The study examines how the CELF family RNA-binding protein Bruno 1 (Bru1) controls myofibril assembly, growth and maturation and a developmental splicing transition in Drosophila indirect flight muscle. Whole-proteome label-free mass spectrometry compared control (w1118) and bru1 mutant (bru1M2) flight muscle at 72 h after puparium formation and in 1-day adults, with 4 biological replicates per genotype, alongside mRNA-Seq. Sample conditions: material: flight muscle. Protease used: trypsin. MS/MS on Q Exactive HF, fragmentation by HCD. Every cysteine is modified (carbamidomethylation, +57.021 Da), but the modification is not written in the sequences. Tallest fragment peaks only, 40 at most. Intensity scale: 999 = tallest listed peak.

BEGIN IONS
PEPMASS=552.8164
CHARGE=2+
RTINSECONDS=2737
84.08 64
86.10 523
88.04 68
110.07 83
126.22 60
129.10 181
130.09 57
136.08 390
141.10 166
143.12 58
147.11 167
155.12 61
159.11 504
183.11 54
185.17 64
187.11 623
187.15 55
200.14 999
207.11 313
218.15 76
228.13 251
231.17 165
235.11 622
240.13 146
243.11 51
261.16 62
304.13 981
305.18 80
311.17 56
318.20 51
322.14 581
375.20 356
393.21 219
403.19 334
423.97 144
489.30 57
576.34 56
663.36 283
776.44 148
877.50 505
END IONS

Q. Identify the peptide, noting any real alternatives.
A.
1) NITLSSGTALK | almost certain, 99%

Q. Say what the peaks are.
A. 147.11 [y1 +K]; 489.30 [y5]; 576.34 [y6 +S]; 663.36 [y7 +S]; 776.44 [y8 +L]; 877.50 [y9 +T]; 228.13 [b2 +NI]; 129.10 [y1-H2O]; 130.09 [y1-NH3]; 311.17 [b3-H2O]; 200.14 [a2]; 84.08 [imm(K-NH3)]; 86.10 [imm(L/I)]

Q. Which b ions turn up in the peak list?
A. b2.

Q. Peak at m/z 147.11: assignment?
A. m/z 147.11 is y1: the last residue (K), charge 1+.

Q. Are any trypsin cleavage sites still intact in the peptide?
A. No missed sites.